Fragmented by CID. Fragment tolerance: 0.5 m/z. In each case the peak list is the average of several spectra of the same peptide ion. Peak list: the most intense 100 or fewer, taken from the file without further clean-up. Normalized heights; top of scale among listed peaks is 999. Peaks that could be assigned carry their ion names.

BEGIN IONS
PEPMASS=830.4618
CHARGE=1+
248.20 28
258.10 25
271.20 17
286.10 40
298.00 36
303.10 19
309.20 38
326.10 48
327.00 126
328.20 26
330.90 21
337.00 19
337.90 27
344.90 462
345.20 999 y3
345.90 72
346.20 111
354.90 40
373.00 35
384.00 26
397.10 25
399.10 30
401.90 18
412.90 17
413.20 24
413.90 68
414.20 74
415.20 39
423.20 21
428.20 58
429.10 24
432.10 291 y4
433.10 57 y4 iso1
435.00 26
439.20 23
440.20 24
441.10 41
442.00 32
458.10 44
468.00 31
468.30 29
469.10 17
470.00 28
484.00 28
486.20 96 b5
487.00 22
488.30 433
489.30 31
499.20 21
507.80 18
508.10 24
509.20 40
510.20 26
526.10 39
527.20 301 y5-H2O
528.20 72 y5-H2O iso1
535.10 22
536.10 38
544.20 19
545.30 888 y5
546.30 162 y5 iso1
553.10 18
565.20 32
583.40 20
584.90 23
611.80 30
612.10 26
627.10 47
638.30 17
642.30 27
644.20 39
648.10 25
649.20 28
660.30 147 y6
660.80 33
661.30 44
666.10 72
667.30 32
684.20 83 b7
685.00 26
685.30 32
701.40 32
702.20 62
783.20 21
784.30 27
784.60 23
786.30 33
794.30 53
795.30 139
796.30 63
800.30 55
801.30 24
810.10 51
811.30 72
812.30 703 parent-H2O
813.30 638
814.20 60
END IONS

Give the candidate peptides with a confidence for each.
GLDLSPTK
Estimated confidence: confident, 99%

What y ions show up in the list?
y3, y4, y5 and y6.

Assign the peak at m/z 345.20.
At m/z 345.20 the ion is y3, which denotes the last 3 residues (PTK), charge 1+.

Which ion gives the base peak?
It is y3 at m/z 345.20: the last 3 residues (PTK), charge 1+.

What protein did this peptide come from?
Carbamoyl phosphate synthase large chain (carB, P00968), residues 195 to 202.